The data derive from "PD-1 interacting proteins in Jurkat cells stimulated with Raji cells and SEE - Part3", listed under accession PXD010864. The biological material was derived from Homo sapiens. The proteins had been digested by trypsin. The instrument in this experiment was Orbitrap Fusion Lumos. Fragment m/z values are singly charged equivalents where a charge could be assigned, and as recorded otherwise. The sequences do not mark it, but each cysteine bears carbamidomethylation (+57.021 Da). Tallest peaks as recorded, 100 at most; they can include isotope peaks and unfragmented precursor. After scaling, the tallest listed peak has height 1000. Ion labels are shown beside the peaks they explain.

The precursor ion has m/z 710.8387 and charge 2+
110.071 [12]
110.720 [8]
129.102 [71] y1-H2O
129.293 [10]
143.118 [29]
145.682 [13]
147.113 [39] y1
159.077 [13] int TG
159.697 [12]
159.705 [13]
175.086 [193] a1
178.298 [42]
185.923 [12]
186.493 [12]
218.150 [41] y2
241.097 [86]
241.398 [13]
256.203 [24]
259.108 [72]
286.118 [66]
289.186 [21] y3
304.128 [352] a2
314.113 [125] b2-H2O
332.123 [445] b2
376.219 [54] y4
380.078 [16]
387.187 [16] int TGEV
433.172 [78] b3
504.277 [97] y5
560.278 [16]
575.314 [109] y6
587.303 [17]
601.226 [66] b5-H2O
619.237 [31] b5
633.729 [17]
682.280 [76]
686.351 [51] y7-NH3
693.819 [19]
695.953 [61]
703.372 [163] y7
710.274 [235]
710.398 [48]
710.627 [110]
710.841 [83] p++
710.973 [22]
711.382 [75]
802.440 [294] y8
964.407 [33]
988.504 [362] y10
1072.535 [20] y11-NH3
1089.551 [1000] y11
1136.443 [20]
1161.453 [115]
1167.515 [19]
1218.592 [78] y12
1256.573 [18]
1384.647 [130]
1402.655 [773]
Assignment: W(ox)ETGEVQAQSAAK (90%)
Mods: oxidation on W1 | Mass error: -0.1 ppm | Share of listed intensity explained: 63% | Backbone bonds with an ion: 11 of 12 | Precursor neutral mass: 1419.663 Da | Stretches of unproven order: G4-E5